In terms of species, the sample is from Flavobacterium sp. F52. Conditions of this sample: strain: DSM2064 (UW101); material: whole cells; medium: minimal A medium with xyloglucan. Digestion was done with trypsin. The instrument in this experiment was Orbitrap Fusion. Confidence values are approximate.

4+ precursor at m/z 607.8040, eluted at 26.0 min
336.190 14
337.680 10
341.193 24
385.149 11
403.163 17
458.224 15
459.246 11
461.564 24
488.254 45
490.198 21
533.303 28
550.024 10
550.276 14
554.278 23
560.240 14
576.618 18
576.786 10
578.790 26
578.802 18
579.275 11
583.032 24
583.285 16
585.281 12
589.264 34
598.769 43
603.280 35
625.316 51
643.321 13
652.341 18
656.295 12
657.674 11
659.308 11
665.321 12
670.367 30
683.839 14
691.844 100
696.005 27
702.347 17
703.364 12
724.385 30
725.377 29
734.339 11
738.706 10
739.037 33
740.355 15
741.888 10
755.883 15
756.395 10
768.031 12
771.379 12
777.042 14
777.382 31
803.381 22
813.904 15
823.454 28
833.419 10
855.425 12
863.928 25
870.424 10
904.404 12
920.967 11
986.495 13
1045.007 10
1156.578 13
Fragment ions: 341.193 (y3) | 458.224 (b4) | 461.564 (y12^3+) | 488.254 (y4) | 490.198 (internal-DKDM) | 554.278 (y19^4+) | 578.802 (y10^2+) | 583.032 (y20^4+) | 583.285 (y20^4+ M+1) | 589.264 (b5) | 625.316 (y5) | 643.321 (y11^2+) | 657.674 (y17^3+) | 665.321 (b12^2+) | 691.844 (y12^2+) | 696.005 (y18^3+) | 702.347 (b6) | 724.385 (y6) | 738.706 (y19^3+) | 755.883 (y13^2+) | 777.042 (y20^3+) | 777.382 (y20^3+ M+1) | 803.381 (b7) | 823.454 (y7) | 855.425 (y15-17^2+) | 863.928 (y15^2+) | 1156.578 (y10)
Candidates, best first:
- VDKDMITDKPEGFEVVHFHGK [firm, 99%]
PTMs: none
Monoisotopic mass: 2427.1893 Da
Mass error: -1.0 ppm
Backbone bonds with an ion: 17 of 20
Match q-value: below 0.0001
Precursor neutral mass: 2427.187 Da